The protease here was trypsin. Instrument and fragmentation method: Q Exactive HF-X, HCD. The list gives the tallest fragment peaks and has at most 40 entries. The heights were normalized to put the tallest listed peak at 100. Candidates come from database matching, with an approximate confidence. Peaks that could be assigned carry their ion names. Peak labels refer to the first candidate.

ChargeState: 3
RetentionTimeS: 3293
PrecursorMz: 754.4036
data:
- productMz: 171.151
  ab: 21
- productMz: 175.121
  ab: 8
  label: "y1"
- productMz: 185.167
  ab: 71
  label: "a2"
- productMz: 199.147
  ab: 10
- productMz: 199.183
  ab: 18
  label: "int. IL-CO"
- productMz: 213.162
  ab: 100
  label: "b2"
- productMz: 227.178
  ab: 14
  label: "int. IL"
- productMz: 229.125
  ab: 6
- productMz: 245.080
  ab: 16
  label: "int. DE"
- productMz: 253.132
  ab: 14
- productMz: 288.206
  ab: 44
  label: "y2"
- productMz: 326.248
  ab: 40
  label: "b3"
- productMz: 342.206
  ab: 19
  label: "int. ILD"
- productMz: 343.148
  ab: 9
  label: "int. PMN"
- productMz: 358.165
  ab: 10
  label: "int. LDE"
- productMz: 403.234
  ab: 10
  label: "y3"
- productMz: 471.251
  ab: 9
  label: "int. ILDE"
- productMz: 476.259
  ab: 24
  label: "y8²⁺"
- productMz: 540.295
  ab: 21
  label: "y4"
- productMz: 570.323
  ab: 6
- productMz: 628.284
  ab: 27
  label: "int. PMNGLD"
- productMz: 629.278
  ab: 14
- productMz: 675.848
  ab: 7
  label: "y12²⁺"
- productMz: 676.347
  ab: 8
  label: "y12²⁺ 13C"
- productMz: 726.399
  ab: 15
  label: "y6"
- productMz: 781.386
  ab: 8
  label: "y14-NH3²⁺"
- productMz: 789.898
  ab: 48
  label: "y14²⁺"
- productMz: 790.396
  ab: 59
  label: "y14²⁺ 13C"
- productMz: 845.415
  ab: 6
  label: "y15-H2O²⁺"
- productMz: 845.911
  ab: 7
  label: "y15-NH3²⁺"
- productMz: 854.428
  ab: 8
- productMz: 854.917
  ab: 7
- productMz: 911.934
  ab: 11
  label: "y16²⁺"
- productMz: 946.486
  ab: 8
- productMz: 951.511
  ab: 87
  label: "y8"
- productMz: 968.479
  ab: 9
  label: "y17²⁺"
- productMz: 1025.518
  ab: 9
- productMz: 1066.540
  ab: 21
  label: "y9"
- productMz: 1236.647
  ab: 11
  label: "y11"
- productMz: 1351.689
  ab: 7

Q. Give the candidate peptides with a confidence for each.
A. LVILDEPMNGLDPQSVHDLR, probability 99%

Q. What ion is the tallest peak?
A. The ion at m/z 213.162 is b2, corresponding to the first 2 residues (LV), charge 1+.

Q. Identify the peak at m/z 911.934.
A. The peak at m/z 911.934 is y16²⁺: the last 16 residues (DEPMNGLDPQSVHDLR), charge 2+.